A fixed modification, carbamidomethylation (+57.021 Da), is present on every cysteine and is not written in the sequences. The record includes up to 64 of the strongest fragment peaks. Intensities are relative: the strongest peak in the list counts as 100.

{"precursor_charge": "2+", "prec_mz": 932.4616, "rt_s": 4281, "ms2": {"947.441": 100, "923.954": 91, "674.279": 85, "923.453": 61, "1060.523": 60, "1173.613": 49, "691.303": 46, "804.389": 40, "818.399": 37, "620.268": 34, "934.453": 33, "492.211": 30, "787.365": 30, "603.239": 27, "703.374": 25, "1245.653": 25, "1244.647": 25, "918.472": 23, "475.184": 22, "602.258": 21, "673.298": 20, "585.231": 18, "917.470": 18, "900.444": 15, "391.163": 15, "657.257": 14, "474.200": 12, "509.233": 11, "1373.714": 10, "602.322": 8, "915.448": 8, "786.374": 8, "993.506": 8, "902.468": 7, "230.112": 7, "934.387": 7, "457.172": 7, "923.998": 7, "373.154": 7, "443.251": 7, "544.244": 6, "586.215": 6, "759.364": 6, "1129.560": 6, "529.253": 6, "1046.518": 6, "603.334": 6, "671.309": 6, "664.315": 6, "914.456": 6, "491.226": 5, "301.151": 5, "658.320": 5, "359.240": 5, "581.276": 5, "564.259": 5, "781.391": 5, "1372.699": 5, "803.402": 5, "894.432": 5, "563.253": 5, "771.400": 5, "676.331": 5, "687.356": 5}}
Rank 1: unknown
Precursor neutral mass: 1862.909 Da

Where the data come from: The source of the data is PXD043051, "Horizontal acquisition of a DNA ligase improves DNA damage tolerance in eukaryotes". The sample is from Adineta vaga. The sample: material: whole animal soluble protein extract. Proteolysis: trypsin. Recorded on timsTOF Pro.